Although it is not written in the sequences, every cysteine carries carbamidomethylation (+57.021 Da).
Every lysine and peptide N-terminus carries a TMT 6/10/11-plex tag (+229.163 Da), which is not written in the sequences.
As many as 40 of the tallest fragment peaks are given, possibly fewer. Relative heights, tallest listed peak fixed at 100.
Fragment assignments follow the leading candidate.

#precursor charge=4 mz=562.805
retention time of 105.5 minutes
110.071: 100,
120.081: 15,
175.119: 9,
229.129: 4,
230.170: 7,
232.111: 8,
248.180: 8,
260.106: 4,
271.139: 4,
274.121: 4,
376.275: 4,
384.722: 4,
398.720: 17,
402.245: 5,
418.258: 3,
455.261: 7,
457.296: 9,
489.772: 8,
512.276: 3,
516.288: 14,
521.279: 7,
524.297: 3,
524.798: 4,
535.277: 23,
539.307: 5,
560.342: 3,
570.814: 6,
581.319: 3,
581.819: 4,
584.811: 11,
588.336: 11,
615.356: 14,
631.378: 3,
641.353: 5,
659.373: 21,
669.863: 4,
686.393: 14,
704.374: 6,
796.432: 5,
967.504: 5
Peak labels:
175.119 y1 +R
402.245 y4 +GVA
516.288 y5 +N
615.356 y6 +V
686.393 y7 +A
967.504 y10 +GSH
457.296 b2 +IN
588.336 b3 +M
659.373 b4 +A
796.432 b5 +H
398.720 b5(2+)
455.261 b6(2+) +L
535.277 b7(2+) +C
584.811 b8(2+) +V
641.353 b9(2+) +I
669.863 b10(2+) +G
229.129 y2-17
581.819 y12-17(2+)
704.374 b11-18(2+)
560.342 a3
631.378 a4
232.111 int. CV-28
260.106 int. CV
271.139 int. VNG
274.121 int. LC
110.071 immonium H
230.170 cleaved tag
Leading candidate: INMAHLCVIGSHAVNGVAR
Chance of being right: 99%
Mods: only the fixed ones | Chemical formula: C93[13C]4H163N30[15N]O26S2 | Monoisotopic mass: 2247.1932 Da | Matched intensity: 81% | Backbone bonds with an ion: 14 of 18 | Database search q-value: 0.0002 | Source protein: Glycogen phosphorylase, brain form (Pygb, Q8CI94) | Species: Mus musculus

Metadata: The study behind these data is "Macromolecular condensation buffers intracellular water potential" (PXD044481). Sample: Mus musculus. The digest was prepared with trypsin. Measured on Q Exactive (HCD).